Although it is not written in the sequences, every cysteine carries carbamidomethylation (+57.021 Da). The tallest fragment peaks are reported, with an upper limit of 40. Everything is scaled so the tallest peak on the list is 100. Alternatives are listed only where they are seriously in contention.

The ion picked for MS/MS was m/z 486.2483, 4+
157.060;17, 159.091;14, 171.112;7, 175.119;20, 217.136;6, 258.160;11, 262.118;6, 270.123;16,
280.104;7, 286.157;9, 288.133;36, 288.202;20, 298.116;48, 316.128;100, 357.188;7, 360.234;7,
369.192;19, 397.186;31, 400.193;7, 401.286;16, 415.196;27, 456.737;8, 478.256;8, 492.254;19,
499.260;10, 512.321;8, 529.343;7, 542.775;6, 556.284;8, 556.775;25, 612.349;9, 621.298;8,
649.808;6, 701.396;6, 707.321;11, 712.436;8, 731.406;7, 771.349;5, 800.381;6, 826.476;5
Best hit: ARNEGRDLAQ[Deamidated]EGNEIIR (98%)
Elemental formula: C78H132N28O30; Precursor mass error: -1.2 ppm; Bonds covered: 9 of 16; Neutral mass: 1940.964 Da
Fragment annotation:
157.060;17 none, 159.091;14 none, 171.112;7 none, 175.119;20 y1, 217.136;6 none, 258.160;11 none, 262.118;6 none, 270.123;16 none,
280.104;7 none, 286.157;9 none, 288.133;36 none, 288.202;20 y2, 298.116;48 none, 316.128;100 none, 357.188;7 none, 360.234;7 none,
369.192;19 none, 397.186;31 none, 400.193;7 b7^2, 401.286;16 y3, 415.196;27 none, 456.737;8 b8^2, 478.256;8 none, 492.254;19 b9^2,
499.260;10 none, 512.321;8 y4-18, 529.343;7 none, 542.775;6 none, 556.284;8 none, 556.775;25 b10^2, 612.349;9 none, 621.298;8 b11^2,
649.808;6 b12^2, 701.396;6 y6, 707.321;11 none, 712.436;8 none, 731.406;7 none, 771.349;5 b14^2, 800.381;6 none, 826.476;5 none

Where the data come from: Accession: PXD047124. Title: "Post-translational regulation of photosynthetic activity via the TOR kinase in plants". The origin of the sample is Nicotiana benthamiana. Sample conditions: material: leaf; treatment: vehicle (DMSO). Enzymatic digestion was performed using trypsin. The instrument was Q Exactive, and the fragmentation method was HCD.